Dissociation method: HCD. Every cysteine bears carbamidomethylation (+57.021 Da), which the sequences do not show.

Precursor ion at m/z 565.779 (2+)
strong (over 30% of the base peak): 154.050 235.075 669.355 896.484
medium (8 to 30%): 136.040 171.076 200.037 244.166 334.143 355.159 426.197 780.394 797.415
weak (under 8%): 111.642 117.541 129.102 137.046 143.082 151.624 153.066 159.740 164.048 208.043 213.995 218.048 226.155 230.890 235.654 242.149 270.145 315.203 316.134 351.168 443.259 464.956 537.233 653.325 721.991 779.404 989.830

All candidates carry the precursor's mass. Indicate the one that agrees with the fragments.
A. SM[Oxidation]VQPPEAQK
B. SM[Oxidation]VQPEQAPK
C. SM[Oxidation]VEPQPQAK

B.

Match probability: 99%
Fragment assignments: 129.102 y1-H2O; 171.076 b2-CH4SO; 226.155 y2-H2O; 235.075 b2; 244.166 y2; 270.145 b3-CH4SO; 315.203 y3; 316.134 b3-H2O; 334.143 b3; 355.159 QPE internal; 426.197 PEQA internal; 443.259 y4; 669.355 y6; 779.404 y7-H2O; 780.394 y7-NH3; 797.415 y7; 896.484 y8